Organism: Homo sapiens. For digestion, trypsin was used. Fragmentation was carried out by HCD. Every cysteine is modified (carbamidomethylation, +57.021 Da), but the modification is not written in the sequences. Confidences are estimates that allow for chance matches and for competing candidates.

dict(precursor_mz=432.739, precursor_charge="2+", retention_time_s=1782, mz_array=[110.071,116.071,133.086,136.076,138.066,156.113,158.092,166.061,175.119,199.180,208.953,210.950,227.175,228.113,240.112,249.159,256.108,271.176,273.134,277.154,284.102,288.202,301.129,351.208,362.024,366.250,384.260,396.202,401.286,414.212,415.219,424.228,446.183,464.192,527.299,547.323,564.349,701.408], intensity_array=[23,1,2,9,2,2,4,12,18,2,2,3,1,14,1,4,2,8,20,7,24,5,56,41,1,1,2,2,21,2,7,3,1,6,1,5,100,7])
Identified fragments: 175.119 = y1 +R | 288.202 = y2 +I | 401.286 = y3 +L | 564.349 = y4 +Y | 701.408 = y5 +H | 351.208 = y5^2+ | 301.129 = b2 +YH | 464.192 = b3 +Y | 158.092 = y1-17 | 271.176 = y2-17 | 384.260 = y3-17 | 547.323 = y4-17 | 446.183 = b3-18 | 273.134 = a2 | 424.228 = precursor-17^2+ | 199.180 = internal-LI-28 | 227.175 = internal-LI | 249.159 = internal-YL-28 | 277.154 = internal-YL | 414.212 = internal-HYL | 527.299 = internal-HYLI | 110.071 = immonium H | 136.076 = immonium Y
Possible identities: {"YHYLIR": "99%"}
Molecular formula: C42H61N11O9
Calculated mass: 863.4654 Da
Observed mass: 863.463 Da
Stretches of unproven order: none